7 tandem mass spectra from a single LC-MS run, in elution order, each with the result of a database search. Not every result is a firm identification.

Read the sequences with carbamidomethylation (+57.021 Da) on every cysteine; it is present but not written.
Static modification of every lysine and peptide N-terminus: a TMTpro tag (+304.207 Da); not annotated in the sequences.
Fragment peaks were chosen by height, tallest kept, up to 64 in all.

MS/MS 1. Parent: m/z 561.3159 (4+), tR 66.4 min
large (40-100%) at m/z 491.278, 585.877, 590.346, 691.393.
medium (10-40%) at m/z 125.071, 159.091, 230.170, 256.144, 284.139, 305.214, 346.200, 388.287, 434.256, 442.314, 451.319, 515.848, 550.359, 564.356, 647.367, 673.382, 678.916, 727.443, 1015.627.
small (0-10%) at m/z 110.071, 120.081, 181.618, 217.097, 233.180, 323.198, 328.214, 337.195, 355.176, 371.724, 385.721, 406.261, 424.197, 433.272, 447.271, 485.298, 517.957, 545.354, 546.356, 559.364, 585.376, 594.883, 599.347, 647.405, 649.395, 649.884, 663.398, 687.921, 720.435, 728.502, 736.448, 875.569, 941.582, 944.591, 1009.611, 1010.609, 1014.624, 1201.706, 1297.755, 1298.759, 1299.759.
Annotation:
m/z 451.319: y1 +K
m/z 442.314: y2²⁺ +K
m/z 515.848: y3²⁺ +F
m/z 599.347: y4²⁺ +S[+79.9663]
m/z 517.957: y7³⁺ +PWA
m/z 434.256: b1 +E
m/z 491.278: b2 +G
m/z 590.346: b3 +V
m/z 691.393: b4 +T
m/z 550.359: y4-H3PO4²⁺
m/z 585.877: y5-H3PO4²⁺
m/z 678.916: y6-H3PO4²⁺
m/z 727.443: y7-H3PO4²⁺
m/z 673.382: b4-H2O
m/z 406.261: a1
m/z 663.398: a4
m/z 256.144: internal PW-CO
m/z 284.139: internal PW
m/z 355.176: internal PWA
m/z 120.081: imm. F
m/z 159.091: imm. W
m/z 305.214: whole tag
Proposed peptide: EGVTPWAS[+79.9663]FKK
Confidence: 0.98
Not ruled out: none found
Elemental formula: C83[13C]21H164N17[15N]6O28P | Matched intensity: 71% | Order not shown by the fragments: P5-A7

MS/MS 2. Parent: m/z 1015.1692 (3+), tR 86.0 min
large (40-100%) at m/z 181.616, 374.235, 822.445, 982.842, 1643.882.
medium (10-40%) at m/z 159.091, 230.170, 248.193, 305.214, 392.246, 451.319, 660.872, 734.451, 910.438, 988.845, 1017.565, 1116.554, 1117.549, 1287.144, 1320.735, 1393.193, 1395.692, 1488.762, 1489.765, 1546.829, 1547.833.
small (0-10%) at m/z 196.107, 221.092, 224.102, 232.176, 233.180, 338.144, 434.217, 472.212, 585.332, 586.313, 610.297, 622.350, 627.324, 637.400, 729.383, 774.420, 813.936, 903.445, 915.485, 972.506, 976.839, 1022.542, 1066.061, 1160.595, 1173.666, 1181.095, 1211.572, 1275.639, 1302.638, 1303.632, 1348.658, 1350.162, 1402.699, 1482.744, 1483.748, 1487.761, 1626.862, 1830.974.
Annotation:
m/z 451.319: y1 +K
m/z 637.400: y2 +W
m/z 734.451: y3 +P
m/z 1017.565: y6 +PGE
m/z 1173.666: y7 +R
m/z 1320.735: y8 +F
m/z 660.872: y8²⁺
m/z 1546.829: y10 +PE
m/z 1643.882: y11 +P
m/z 822.445: y11²⁺
m/z 915.485: y12²⁺ +W
m/z 972.506: y13²⁺ +N
m/z 1181.095: y18²⁺
m/z 472.212: b1 +S[+79.9663]
m/z 1626.862: y11-NH3
m/z 813.936: y11-NH3²⁺
m/z 585.332: b3-H3PO4
m/z 729.383: b5-H3PO4
m/z 903.445: b7-H3PO4
m/z 1116.554: b9-H3PO4
m/z 1302.638: b10-H3PO4
m/z 627.324: internal PPEFR
m/z 159.091: imm. W
m/z 305.214: whole tag
m/z 1117.549: b9-H3PO4+i
m/z 1303.632: b10-H3PO4+i
m/z 1547.833: y10+i
Proposed peptide: S[+79.9663]PNGSSSVNWPPEFRPGEPWK
Confidence: 0.95
Not ruled out: none found
Elemental formula: C123[13C]14H202N31[15N]4O41P | Matched intensity: 42% | Order not shown by the fragments: P2-N3, G4-V8, P12-E13, P16-E18

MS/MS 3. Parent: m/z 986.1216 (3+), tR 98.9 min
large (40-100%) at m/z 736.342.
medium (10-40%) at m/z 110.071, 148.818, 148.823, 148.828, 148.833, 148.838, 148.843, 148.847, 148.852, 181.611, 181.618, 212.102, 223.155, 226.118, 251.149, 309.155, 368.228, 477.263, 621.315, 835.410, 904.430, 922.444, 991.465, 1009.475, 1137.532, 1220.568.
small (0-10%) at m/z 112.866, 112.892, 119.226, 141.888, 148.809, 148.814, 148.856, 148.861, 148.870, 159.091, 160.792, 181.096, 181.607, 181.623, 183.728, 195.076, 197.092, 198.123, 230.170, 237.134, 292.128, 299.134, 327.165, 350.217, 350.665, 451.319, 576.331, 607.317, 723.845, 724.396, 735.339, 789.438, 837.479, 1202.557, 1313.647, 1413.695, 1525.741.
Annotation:
m/z 368.228: y3 +HLV
m/z 724.396: y6 +EQV
m/z 837.479: y7 +L
m/z 1413.695: y12
m/z 477.263: b2 +GD
m/z 621.315: b4 +GS
m/z 736.342: b5 +D
m/z 835.410: b6 +V
m/z 922.444: b7 +S
m/z 1009.475: b8 +S
m/z 1137.532: b9 +Q
m/z 350.217: y3-H2O
m/z 904.430: b7-H2O
m/z 991.465: b8-H2O
m/z 1220.568: b10-H3PO4
m/z 198.123: internal PQ-CO
m/z 223.155: internal HL-CO
m/z 226.118: internal PQ
m/z 237.134: internal VH
m/z 251.149: internal HL
m/z 309.155: internal PQT-H2O
m/z 327.165: internal PQT
m/z 110.071: imm. H
m/z 159.091: imm. W
Proposed peptide: GDGSDVSSQT[+79.9663]PQTSSDWLEQVHLV
Confidence: 0.95
Not ruled out: none found
Elemental formula: C116[13C]7H192N31[15N]2O49P | Matched intensity: 54% | Order not shown by the fragments: G1-D2, G3-S4, T10-Q12, T13-W17, E19-V21, H22-V24

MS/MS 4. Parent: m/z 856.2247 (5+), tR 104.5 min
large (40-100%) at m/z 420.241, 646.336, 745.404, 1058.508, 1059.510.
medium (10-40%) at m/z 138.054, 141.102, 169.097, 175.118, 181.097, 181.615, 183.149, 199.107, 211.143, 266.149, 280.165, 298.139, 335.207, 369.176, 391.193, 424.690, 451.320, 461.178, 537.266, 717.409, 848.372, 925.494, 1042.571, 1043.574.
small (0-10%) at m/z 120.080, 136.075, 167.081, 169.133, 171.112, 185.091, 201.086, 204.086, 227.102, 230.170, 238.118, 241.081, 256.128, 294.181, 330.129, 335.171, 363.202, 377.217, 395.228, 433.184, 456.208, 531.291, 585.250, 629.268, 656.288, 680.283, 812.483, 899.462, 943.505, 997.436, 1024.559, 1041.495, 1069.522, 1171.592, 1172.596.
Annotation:
m/z 175.118: y1 +R
m/z 391.193: y3 +SE
m/z 680.283: y6 +SSD
m/z 848.372: y8 +PA
m/z 424.690: y8²⁺
m/z 1058.508: y10 +PL
m/z 1171.592: y11 +I
m/z 420.241: b1 +D
m/z 646.336: b3 +PE
m/z 745.404: b4 +V
m/z 943.505: b6 +PT
m/z 1042.571: b7 +V
m/z 925.494: b6-H2O
m/z 1024.559: b7-H2O
m/z 717.409: a4
m/z 141.102: internal PA-CO
m/z 169.097: internal PA
m/z 171.112: internal PT-CO
m/z 181.097: internal PT-H2O
m/z 183.149: internal PL-CO
m/z 199.107: internal PT
m/z 201.086: internal AE
m/z 211.143: internal PL
m/z 227.102: internal PE
m/z 238.118: internal PAS-H2O
m/z 256.128: internal PAS
m/z 266.149: internal PAP
m/z 294.181: internal PVP
m/z 298.139: internal PAE
m/z 330.129: internal AEE
m/z 369.176: internal PAEA
m/z 395.228: internal PTVP
m/z 456.208: internal PASAE
m/z 461.178: internal PS[+79.9663]PV
m/z 537.266: internal PAEAPA
m/z 585.250: internal PASAEE
m/z 629.268: internal PAPS[+79.9663]PV
m/z 1043.574: b7+i
m/z 1059.510: y10+i
m/z 1172.596: y11+i
Proposed peptide: DPEVPTVPAEAPAPS[+79.9663]PVPLTTPASAEEAIPLPASSDSER
Confidence: 0.50
Not ruled out: DPEVPTVPAEAPAPSPVPLTT[+79.9663]PASAEEAIPLPASSDSER [0.25]; DPEVPTVPAEAPAPSPVPLTTPAS[+79.9663]AEEAIPLPASSDSER [0.10]; DPEVPTVPAEAPAPSPVPLT[+79.9663]TPASAEEAIPLPASSDSER [0.05]
Positional isomers that this scan does not fully resolve.

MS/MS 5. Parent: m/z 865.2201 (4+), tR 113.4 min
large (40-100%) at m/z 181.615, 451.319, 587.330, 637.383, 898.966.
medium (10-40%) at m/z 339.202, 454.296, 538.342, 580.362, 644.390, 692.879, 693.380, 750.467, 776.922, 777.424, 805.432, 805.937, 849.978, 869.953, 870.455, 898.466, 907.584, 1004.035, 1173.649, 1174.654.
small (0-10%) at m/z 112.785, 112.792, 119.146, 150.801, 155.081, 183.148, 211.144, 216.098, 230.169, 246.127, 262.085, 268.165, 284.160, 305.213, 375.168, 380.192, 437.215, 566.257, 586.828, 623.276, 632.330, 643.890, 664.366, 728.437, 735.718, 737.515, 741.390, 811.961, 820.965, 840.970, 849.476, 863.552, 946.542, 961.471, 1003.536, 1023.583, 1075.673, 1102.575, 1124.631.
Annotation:
m/z 451.319: y1 +K
m/z 580.362: y2 +E
m/z 637.383: y3 +G
m/z 750.467: y4 +I
m/z 863.552: y5 +L
m/z 1023.583: y6 +C
m/z 1124.631: y7 +T
m/z 737.515: b1 +K
m/z 1173.649: b5
m/z 587.330: b5²⁺
m/z 664.366: b7²⁺ +PG
m/z 692.879: b8²⁺ +G
m/z 776.922: b10²⁺ +PA
m/z 805.432: b11²⁺ +G
m/z 869.953: b12²⁺ +E
m/z 898.466: b13²⁺ +G
m/z 1003.536: b15²⁺ +PL
m/z 907.584: b3-H3PO4
m/z 454.296: b3-H3PO4²⁺
m/z 1075.673: b5-H3PO4
m/z 538.342: b5-H3PO4²⁺
m/z 643.890: b8-H3PO4²⁺
m/z 820.965: b12-H3PO4²⁺
m/z 849.476: b13-H3PO4²⁺
m/z 1102.575: b17-NH3²⁺
m/z 155.081: internal PG
m/z 183.148: internal PL-CO
m/z 211.144: internal PL
m/z 216.098: internal QS
m/z 262.085: internal TC
m/z 268.165: internal GPL
m/z 339.202: internal PLQ
m/z 375.168: internal LTC
m/z 380.192: internal PAPGG
m/z 437.215: internal PGGPAG
m/z 305.213: whole tag
m/z 644.390: b8-H3PO4²⁺+i
m/z 693.380: b8²⁺+i
m/z 777.424: b10²⁺+i
m/z 805.937: b11²⁺+i
m/z 870.455: b12²⁺+i
m/z 898.966: b13²⁺+i
m/z 1174.654: b5+i
Proposed peptide: KTS[+79.9663]PAPGGPAGEGPLQSLTCLIGEK
Confidence: 0.90
Not ruled out: KT[+79.9663]SPAPGGPAGEGPLQSLTCLIGEK [0.10]
Positional isomers that this scan does not fully resolve.
Elemental formula: C130[13C]21H253N32[15N]6O48PS | Matched intensity: 77% | Order not shown by the fragments: T2-A5, P6-G7, P9-A10, P14-L15, Q16-L18

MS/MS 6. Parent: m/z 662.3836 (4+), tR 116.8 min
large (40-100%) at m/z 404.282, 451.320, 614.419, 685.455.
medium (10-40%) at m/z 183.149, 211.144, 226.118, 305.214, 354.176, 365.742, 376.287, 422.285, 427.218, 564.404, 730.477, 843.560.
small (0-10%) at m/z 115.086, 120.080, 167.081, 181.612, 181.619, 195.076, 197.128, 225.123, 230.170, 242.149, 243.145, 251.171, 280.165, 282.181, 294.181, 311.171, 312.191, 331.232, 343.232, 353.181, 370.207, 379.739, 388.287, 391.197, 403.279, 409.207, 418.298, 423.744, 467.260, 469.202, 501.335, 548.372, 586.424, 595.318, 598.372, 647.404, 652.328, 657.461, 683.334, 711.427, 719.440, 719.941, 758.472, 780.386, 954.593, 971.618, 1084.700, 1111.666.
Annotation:
m/z 451.320: y1 +K
m/z 564.404: y2 +L
m/z 331.232: y3²⁺ +P
m/z 404.282: b1 +V
m/z 501.335: b2 +P
m/z 614.419: b3 +L
m/z 685.455: b4 +A
m/z 1111.666: b8
m/z 730.477: y4-H3PO4
m/z 365.742: y4-H3PO4²⁺
m/z 843.560: y5-H3PO4
m/z 422.285: y5-H3PO4²⁺
m/z 971.618: y6-H3PO4
m/z 1084.700: y7-H3PO4
m/z 719.440: y10-H3PO4²⁺
m/z 376.287: a1
m/z 586.424: a3
m/z 657.461: a4
m/z 183.149: internal PL-CO
m/z 211.144: internal PL
m/z 226.118: internal PQ
m/z 242.149: internal QL
m/z 282.181: internal PLA
m/z 294.181: internal PIT-H2O
m/z 312.191: internal PIT
m/z 354.176: internal PQQ
m/z 370.207: internal QQL
m/z 427.218: internal PITD
m/z 467.260: internal PQQL
m/z 469.202: internal DPQQ
m/z 595.318: internal PQQLQ
m/z 652.328: internal PITDPQ
m/z 305.214: whole tag
m/z 719.941: y10-H3PO4²⁺+i
Proposed peptide: VPLAPITDPQQLQLS[+79.9663]PLK
Confidence: 0.99
Not ruled out: none found
Elemental formula: C106[13C]14H203N24[15N]4O35P | Matched intensity: 82% | Order not shown by the fragments: P5-D8, P9-S15

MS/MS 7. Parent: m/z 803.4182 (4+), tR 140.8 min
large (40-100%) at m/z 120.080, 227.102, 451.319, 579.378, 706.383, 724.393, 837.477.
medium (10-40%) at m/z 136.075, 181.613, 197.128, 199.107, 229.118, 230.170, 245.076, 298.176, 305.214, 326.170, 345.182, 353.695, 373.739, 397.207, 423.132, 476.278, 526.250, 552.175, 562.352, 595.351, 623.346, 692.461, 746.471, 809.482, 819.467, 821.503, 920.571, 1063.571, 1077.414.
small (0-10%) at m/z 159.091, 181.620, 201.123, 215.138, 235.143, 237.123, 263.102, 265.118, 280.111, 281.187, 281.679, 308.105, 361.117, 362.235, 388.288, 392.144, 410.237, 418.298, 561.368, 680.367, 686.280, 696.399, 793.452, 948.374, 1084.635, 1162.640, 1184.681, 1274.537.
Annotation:
m/z 451.319: y1 +K
m/z 579.378: y2 +Q
m/z 692.461: y3 +L
m/z 821.503: y4 +E
m/z 920.571: y5 +V
m/z 1184.681: y7 +TY
m/z 362.235: b1 +G
m/z 476.278: b2 +N
m/z 623.346: b3 +F
m/z 724.393: b4 +T
m/z 837.477: b5 +L
m/z 1063.571: b7 +PE
m/z 1162.640: b8 +V
m/z 561.368: y2-H2O
m/z 562.352: y2-NH3
m/z 281.679: y2-NH3²⁺
m/z 706.383: b4-H2O
m/z 819.467: b5-H2O
m/z 595.351: a3
m/z 696.399: a4
m/z 809.482: a5
m/z 197.128: internal TL-H2O
m/z 199.107: internal PE-CO
m/z 201.123: internal EV-CO
m/z 215.138: internal TL
m/z 227.102: internal PE
m/z 229.118: internal EV
m/z 237.123: internal TY-CO
m/z 245.076: internal DE
m/z 263.102: internal FD
m/z 265.118: internal TY
m/z 280.111: internal CF-CO
m/z 308.105: internal CF
m/z 326.170: internal PEV
m/z 361.117: internal AEC
m/z 392.144: internal FDE
m/z 397.207: internal PEVA
m/z 423.132: internal CFD
m/z 526.250: internal PEVAE
m/z 552.175: internal ECFD
m/z 686.280: internal PEVAEC
m/z 120.080: imm. F
m/z 136.075: imm. Y
m/z 305.214: whole tag
Proposed peptide: GNFTLPEVAECFDEITYVELQK
Confidence: 0.99
Not ruled out: none found
Elemental formula: C133[13C]14H226N28[15N]4O45S | Matched intensity: 81% | Order not shown by the fragments: P6-E7, A9-I15, T16-Y17

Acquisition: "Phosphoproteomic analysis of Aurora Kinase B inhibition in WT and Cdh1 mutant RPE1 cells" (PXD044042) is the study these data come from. Source organism: Homo sapiens. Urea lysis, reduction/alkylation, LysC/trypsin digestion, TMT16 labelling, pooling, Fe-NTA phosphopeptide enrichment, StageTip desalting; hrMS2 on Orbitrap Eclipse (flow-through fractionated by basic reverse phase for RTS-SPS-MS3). Sample conditions: strain: RPE1; material: cells; tmt mix: wild type and Cdh1 mutant, barasertib and untreated. The enzyme used for digestion was trypsin. Mass spectrometer Orbitrap Eclipse, fragmentation HCD.